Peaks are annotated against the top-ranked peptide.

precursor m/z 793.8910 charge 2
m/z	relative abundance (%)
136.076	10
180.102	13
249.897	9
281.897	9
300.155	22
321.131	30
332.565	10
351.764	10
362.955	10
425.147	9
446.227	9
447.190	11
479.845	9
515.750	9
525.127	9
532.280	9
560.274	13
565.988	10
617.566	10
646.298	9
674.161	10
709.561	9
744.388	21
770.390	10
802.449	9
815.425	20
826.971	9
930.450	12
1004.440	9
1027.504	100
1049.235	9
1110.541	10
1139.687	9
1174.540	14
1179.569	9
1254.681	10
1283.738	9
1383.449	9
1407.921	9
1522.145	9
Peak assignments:
744.388: y6
815.425: y7 +A
930.450: y8 +D
1027.504: y9 +P
1174.540: y10 +M[Oxidation]
300.155: b3 +GEL
560.274: b5 +LM[Oxidation]
1110.541: y10-64
532.280: a5
Candidates, best first: {"GELLM[Oxidation]PDAPETIER": 0.90}
Modifications: oxidation on M5; Theoretical neutral mass: 1585.7658 Da; Explained intensity: 41%; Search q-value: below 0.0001; Protein match: Coatomer subunit beta (CHLRE_04g217921v5, A0A2K3DTG4); Residues: 166-179; Precursor neutral mass: 1585.767 Da

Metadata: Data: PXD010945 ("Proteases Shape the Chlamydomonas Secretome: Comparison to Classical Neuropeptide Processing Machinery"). Biological source: Chlamydomonas reinhardtii. Digestion of the proteins employed trypsin. Mass spectrometer: Orbitrap Fusion.